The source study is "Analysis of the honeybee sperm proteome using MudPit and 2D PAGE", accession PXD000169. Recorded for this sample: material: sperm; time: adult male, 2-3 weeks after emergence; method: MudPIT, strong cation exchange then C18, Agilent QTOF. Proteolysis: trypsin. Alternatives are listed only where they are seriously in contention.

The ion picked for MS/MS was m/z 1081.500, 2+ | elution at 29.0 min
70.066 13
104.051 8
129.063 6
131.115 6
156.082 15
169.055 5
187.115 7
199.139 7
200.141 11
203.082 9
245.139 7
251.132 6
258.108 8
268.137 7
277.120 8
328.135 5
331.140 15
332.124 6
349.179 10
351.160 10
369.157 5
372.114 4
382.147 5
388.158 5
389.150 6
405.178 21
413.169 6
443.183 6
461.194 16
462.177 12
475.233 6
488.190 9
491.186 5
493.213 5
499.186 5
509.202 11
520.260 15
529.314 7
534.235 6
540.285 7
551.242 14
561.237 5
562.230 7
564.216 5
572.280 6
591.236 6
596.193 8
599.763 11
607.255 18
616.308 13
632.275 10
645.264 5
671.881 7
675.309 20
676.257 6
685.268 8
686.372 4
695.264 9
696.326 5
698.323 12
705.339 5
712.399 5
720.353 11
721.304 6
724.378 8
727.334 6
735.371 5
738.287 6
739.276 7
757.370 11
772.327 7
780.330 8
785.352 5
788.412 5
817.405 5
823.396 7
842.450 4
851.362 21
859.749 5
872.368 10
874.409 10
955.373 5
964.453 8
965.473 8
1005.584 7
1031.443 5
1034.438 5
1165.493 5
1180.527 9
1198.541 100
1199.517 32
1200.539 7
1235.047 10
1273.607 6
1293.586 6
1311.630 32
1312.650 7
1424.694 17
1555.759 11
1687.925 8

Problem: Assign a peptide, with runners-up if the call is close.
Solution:
- AMQEFMILPTGASSFSDAMK [99%]

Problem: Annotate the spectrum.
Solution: 70.07 -> imm(P), 104.05 -> imm(M), 203.08 -> b2, 331.14 -> b3, 349.18 -> y3, 389.15 -> int MQE, 405.18 -> int QEF, 534.24 -> y5-NH3, 551.24 -> y5, 591.24 -> y12-NH3++, 599.76 -> y12++, 607.26 -> b5, 698.32 -> y6, 738.29 -> b6, 785.35 -> y7, 851.36 -> b7, 872.37 -> y8, 964.45 -> b8, 1180.53 -> y12-H2O, 1198.54 -> y12, 1273.61 -> b12-NH3, 1293.59 -> y13-H2O, 1311.63 -> y13, 1312.65 -> y13 13C, 1424.69 -> y14, 1555.76 -> y15

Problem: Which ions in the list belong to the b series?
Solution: b2, b3, b5, b6, b7 and b8.

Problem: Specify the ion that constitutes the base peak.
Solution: mz=1198.541; ion=y12; description=the last 12 residues (PTGASSFSDAMK), charge 1+